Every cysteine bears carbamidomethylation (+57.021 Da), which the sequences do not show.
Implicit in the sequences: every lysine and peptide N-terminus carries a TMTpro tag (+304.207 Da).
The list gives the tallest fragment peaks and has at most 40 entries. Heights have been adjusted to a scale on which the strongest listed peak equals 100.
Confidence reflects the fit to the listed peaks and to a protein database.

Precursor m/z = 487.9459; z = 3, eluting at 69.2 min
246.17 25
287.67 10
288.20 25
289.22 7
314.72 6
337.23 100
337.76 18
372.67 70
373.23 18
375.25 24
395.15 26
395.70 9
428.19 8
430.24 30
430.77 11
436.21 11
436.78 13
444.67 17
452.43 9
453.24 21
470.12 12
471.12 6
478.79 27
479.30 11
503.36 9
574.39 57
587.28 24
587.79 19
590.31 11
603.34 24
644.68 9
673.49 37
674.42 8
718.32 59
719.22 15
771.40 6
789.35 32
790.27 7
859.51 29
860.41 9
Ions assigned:
y2 +AR: 246.17
y3 +E: 375.25
y5 +LD: 603.34
y6 +D: 718.32
y7 +A: 789.35
y7²⁺: 395.15
y8²⁺ +V: 444.67
b2 +VV: 503.36
b3 +A: 574.39
b4 +V: 673.49
b4²⁺: 337.23
b5²⁺ +A: 372.67
b6 +D: 859.51
b6²⁺: 430.24
b10²⁺: 644.68
y7-H2O: 771.40
b4 M+1: 674.42
y6 M+1: 719.22
y7 M+1: 790.27
b6 M+1: 860.41
What it could be:
1) VVAVADLDEAR - very strong
PTMs: only the fixed ones; Theoretical neutral mass: 1460.8159 Da; Precursor error: -0.1 ppm; Backbone bonds with an ion: 8 of 10; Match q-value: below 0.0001; Protein: NADH-dependent dehydrogenase (KY5_0820, A0A291Q2V0); Location: 32-42; Organism: Streptomyces formicae; Order not shown by the fragments: V1-V2, L7-D8

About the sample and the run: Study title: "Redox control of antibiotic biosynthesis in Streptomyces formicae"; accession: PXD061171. Organism of origin: Streptomyces formicae. Experimental condition: material: whole-cell biomass; medium: SFM agar; time: 5 days growth. Proteins were cut into peptides with trypsin. How were the spectra acquired? On Orbitrap Eclipse, using CID. Fragment tolerance: 0.5 m/z.